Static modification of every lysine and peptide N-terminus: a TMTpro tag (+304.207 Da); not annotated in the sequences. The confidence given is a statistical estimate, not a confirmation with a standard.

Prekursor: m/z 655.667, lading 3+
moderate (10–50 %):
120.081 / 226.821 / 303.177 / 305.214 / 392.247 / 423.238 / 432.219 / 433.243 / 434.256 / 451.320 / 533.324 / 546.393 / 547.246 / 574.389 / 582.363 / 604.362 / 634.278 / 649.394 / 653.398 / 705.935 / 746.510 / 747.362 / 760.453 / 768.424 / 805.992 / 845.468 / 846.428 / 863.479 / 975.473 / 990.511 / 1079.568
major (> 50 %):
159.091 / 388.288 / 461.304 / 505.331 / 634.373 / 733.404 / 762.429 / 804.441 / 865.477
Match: EVAEAWEVLSDEQR
Conf.: firm
Elemental formula: C79[13C]7H134N20[15N]2O30 | Intensity explained: 42% | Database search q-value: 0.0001 | Neutral mass: 1963.979 Da | Order taken from the database: Q13-R14
Peak assignments: 159.091 -> imm(W); 303.177 -> y2; 305.214 -> tag ion; 432.219 -> y3; 434.256 -> b1; 505.331 -> a2; 533.324 -> b2; 547.246 -> y4; 604.362 -> b3; 634.278 -> y5; 733.404 -> b4; 747.362 -> y6; 804.441 -> b5; 846.428 -> y7; 975.473 -> y8; 990.511 -> b6
Likely co-fragmented peptide: SIEQTFSIIKPNAMK (4+), giving 451.320 -> y1; 582.363 -> y2; 634.373 -> b3; 653.398 -> y3; 762.429 -> b4; 863.479 -> b5

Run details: Proteins were subjected to digestion with trypsin. The peptides were measured on Orbitrap Fusion Lumos.